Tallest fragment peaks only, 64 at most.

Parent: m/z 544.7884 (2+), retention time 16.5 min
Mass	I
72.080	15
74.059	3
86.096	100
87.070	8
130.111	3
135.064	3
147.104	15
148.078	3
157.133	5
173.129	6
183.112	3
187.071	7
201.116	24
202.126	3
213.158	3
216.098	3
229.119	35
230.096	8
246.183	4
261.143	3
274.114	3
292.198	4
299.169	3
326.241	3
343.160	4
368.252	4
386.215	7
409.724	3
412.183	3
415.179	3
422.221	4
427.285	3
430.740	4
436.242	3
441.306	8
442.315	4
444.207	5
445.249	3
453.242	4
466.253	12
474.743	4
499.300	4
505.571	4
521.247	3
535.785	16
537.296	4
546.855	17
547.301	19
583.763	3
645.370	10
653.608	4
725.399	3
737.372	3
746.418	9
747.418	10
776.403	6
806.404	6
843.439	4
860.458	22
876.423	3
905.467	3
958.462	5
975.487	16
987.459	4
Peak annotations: 72.08 immonium V | 74.06 immonium T | 86.10 immonium L/I | 216.10 internal NT | 229.12 b2+ | 246.18 y2+ | 343.16 b3+ | 422.22 y7-NH3++ | 430.74 y7++ | 444.21 b4+ | 535.79 p-H2O++ | 645.37 y5+ | 746.42 y6+ | 843.44 y7-NH3+ | 860.46 y7+ | 958.46 y8-NH3+ | 975.49 y8+
Best match: IDNTVNWVK (very strong)
Modifications: none
Formula: C49H77N13O15
Calculated monoisotopic mass: 1087.5662 Da
Mass error: -3.6 ppm
Matched intensity: 50%
Backbone bonds with an ion: 5 of 8
Protein match: Methanol dehydrogenase, large subunit (mxaF, G4SV13)
Location: 379-387
Protein's organism: Methylotuvimicrobium alcaliphilum
Observed mass: 1087.562 Da
Order taken from the database: V5-W7, V8-K9

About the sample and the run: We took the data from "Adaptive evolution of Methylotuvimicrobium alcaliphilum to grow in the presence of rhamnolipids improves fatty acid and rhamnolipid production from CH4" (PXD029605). Organism of origin: Methylotuvimicrobium alcaliphilum 20Z. Batch cultures in 10 ml Pi medium (3% NaCl) under methane:air at 30°C; cells harvested at 24 and 48 h, stored at −80°C; whole-proteome digestion and LC-MS/MS per published protocol; label-free NSAF quantification. Recorded for this sample: material: cells; medium: Pi medium with methane. Protein cleavage by trypsin. Spectra were acquired on 6550 iFunnel Q-TOF LC/MS.